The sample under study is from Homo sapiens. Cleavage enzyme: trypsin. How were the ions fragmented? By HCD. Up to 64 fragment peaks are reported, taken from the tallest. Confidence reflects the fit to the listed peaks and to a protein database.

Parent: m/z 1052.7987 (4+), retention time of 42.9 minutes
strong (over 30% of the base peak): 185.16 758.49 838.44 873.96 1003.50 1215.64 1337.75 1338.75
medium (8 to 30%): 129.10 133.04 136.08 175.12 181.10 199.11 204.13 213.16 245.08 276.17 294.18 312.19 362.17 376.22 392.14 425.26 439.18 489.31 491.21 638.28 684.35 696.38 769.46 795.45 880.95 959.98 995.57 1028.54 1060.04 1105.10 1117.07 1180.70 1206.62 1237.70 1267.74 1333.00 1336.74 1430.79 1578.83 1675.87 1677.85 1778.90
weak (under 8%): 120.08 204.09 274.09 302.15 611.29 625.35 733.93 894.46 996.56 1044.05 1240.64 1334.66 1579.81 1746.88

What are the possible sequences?
LVYLLRPPVESYC[Carbamidomethyl]STPTLLSGDAPPEDNKSLVAAELHR (prob. 0.99)

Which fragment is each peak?
y1	175.12
y3	425.26
y5	625.35
y6	696.38
y7	795.45
y9	995.57
y11	1237.70
y14	1578.83
y15	1675.87
y15++	838.44
y16	1746.88
y16++	873.96
y18++	959.98
y19++	1003.50
y20++	1060.04
y23++	1215.64
y34+++	1240.64
b2	213.16
b3	376.22
b4	489.31
b6	758.49
b10	1180.70
b11	1267.74
b12	1430.79
b14	1677.85
b15	1778.90
y23-H2O++	1206.62
b15-H2O++	880.95
a2	185.16
int. TP-H2O	181.10
int. TP	199.11
int. ED	245.08
int. PPV	294.18
int. PTL	312.19
int. PPED	439.18
immonium C(cam)	133.04
immonium Y	136.08

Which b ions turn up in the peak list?
b2, b3, b4, b6, b10, b11, b12, b14 and b15.